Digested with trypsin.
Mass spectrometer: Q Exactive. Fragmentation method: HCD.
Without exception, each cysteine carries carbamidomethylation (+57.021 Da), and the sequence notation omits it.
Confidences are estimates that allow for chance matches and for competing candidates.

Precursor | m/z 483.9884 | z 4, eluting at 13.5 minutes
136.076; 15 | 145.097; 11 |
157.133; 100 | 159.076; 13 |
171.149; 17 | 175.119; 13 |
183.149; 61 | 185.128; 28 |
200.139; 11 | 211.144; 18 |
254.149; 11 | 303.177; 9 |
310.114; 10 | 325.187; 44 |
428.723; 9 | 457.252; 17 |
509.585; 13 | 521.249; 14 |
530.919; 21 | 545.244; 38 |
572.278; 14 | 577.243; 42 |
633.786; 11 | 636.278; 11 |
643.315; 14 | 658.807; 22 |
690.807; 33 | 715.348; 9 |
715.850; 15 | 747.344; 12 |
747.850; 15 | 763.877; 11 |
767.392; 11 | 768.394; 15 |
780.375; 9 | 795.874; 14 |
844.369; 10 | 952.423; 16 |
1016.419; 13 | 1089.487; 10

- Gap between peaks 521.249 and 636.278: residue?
  Gap: 115.029 | Match: aspartate (D) | Residue mass: 115.027

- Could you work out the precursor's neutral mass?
  Computed: 1931.924 Da. Method: (m/z − 1.00728) × 4.

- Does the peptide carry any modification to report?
  Yes. On the peptide: oxidation on M16.

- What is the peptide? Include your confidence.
  ALSAPINIHGDHADAM[+15.9949]GAR, probability 99%

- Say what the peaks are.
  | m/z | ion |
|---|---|
| 157.133 | a2 |
| 159.076 | int SA |
| 175.119 | y1 |
| 183.149 | int PI-CO |
| 185.128 | b2 |
| 211.144 | int PI |
| 254.149 | b3-H2O |
| 303.177 | y3 |
| 310.114 | int HGD |
| 325.187 | b4-H2O |
| 457.252 | y5-CH4SO |
| 521.249 | y5 |
| 530.919 | y15(3+) |
| 545.244 | y11-CH4SO(2+) |
| 572.278 | y6-CH4SO |
| 577.243 | y11(2+) |
| 633.786 | y12(2+) |
| 636.278 | y6 |
| 643.315 | y7-CH4SO |
| 658.807 | y13-CH4SO(2+) |
| 690.807 | y13(2+) |
| 715.348 | y14-CH4SO(2+) |
| 715.850 | y14-CH4SO(2+) isotope |
| 747.344 | y14(2+) |
| 747.850 | y14(2+) isotope |
| 763.877 | y15-CH4SO(2+) |
| 780.375 | y8-CH4SO |
| 795.874 | y15(2+) |
| 844.369 | y8 |
| 952.423 | y10-CH4SO |
| 1016.419 | y10 |
| 1089.487 | y11-CH4SO |

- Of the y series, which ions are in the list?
  y1, y3, y5, y6, y8, y10, y11, y12, y13, y14 and y15.

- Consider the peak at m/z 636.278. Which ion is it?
  The annotation at m/z 636.278 is y6, which stands for the last 6 residues (DAMGAR), charge 1+.

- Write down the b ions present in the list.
  b2.